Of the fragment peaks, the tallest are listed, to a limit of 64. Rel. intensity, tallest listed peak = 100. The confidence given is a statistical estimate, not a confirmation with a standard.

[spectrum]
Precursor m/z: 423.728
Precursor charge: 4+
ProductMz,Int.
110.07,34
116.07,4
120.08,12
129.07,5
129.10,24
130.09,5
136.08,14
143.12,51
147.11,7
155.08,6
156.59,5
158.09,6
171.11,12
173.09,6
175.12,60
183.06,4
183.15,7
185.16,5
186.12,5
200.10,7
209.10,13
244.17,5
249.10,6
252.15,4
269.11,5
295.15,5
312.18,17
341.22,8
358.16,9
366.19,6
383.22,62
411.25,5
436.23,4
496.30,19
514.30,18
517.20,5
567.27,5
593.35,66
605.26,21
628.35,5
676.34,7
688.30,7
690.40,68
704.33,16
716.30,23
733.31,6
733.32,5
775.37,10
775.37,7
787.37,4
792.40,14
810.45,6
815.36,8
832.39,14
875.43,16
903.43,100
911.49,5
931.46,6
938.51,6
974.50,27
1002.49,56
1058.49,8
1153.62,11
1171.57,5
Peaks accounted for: 175.12 = y1, 312.18 = y2, 156.59 = y2^2, 383.22 = y3, 496.30 = y4, 593.35 = y5, 690.40 = y6, 171.11 = b2, 436.23 = b4, 567.27 = b5, 704.33 = b6, 775.37 = b7, 903.43 = b8, 1002.49 = b9, 158.09 = y1-NH3, 295.15 = y2-NH3, 366.19 = y3-NH3, 143.12 = a2, 676.34 = a6, 875.43 = a8, 974.50 = a9, 200.10 = internal AQ, 209.10 = internal HA, 269.11 = internal HM, 110.07 = immonium H
ID: AVQHMHAQVPPIAHR
ID confidence: 99%
PTMs: none | Stretches of unproven order: A1-V2, Q3-H4

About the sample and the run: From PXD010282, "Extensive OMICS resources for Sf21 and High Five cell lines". The study covers Spodoptera frugiperda and Trichoplusia ni. The sample: strain: Sf21; material: cells; extract: tryptic peptides, high pH reversed-phase prefractionated; method: MaxQuant Andromeda peak list, HCD FTMS. Enzymatic digestion was performed using trypsin. Charge deconvolution was applied to those fragments whose charge was readable.